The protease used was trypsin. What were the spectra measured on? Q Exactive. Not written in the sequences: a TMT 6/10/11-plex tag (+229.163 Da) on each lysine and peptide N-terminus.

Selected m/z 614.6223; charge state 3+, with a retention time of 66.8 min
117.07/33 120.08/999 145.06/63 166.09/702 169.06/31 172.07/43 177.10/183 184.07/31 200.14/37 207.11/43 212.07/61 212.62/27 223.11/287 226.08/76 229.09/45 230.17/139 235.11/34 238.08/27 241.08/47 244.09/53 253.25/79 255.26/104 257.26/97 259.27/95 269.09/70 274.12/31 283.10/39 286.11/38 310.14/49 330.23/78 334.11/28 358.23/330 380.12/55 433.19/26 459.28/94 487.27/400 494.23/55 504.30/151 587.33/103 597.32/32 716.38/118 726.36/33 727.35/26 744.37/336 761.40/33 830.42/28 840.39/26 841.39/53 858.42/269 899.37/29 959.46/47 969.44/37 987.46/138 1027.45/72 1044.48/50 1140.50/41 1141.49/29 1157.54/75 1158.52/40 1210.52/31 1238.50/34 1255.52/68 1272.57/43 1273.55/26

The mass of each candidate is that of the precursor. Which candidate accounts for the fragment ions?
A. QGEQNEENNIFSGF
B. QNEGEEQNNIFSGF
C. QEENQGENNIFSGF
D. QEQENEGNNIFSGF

QEQENEGNNIFSGF (D). Totals of matched b and y ions: 7 for A, 7 for B, 9 for C and 11 for D.

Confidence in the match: near certain, 99%
Assigned peaks: int. SG-CO at 117.07 | imm F at 120.08 | int. SG at 145.06 | y_1 at 166.09 | int. GN at 172.07 | int. FS-CO at 207.11 | y_2 at 223.11 | int. EN-H2O at 226.08 | int. NN at 229.09 | tag ion at 230.17 | int. FS at 235.11 | int. EN at 244.09 | int. GNN at 286.11 | y_3 at 310.14 | a_1 at 330.23 | b_1 at 358.23 | a_2 at 459.28 | b_2 at 487.27 | a_3 at 587.33 | b_3-H2O at 597.32 | a_4 at 716.38 | b_4-H2O at 726.36 | b_4-NH3 at 727.35 | b_4 at 744.37 | a_5 at 830.42 | b_5-NH3 at 841.39 | b_5 at 858.42 | a_6 at 959.46 | b_6-H2O at 969.44 | b_6 at 987.46 | b_7-NH3 at 1027.45 | b_7 at 1044.48 | b_8-H2O at 1140.50 | b_8-NH3 at 1141.49 | b_8 at 1158.52 | b_9 at 1272.57